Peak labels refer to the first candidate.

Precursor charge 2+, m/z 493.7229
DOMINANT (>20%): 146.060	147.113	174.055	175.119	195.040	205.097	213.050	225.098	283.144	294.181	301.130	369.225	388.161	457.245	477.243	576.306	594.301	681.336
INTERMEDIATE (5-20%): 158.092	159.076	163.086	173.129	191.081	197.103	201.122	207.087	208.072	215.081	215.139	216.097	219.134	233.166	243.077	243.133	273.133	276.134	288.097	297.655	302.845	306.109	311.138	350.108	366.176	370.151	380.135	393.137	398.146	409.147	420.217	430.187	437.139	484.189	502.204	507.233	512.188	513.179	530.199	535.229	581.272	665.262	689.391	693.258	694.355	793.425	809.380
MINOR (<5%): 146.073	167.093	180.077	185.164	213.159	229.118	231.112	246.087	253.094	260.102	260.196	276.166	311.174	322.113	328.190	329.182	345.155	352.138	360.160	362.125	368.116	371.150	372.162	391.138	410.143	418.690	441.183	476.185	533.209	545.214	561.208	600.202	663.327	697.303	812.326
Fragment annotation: y1+ at 147.113, y2+ at 294.181, y3+ at 457.245, y4+ at 594.301, y4++ at 297.655, y5+ at 681.336, b2+ at 306.109, b3+ at 393.137, b4+ at 530.199, b5+ at 693.258, y5-H2O+ at 663.327, b2-H2O+ at 288.097, b4-H2O+ at 512.188, a4+ at 502.204
Plausible peptides:
#1 DW[Trp->Kynurenin]SHYFK - good, 90%
Chemical formula: C47H59N11O13; Calculated mass: 985.4294 Da; Precursor error: +1.9 ppm; Intensity explained: 20%; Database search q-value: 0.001; From protein: Keratin, type I cytoskeletal 18 (KRT18, P05783); Residues whose order the peaks leave open: D1-W2

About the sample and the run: Organism: Homo sapiens. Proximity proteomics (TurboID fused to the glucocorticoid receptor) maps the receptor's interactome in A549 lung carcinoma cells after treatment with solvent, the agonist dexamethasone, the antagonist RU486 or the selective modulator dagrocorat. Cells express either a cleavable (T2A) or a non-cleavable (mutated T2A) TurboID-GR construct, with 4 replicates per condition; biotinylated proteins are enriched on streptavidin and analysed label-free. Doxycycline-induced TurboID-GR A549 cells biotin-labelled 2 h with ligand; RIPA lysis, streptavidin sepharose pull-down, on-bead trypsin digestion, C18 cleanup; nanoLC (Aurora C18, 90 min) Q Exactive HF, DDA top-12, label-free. Conditions of this sample: strain: A549; material: cells; extract: streptavidin pull-down of biotinylated proteins. Peptides were generated by digestion with trypsin. Fragment spectra were generated by HCD and measured on Q Exactive HF.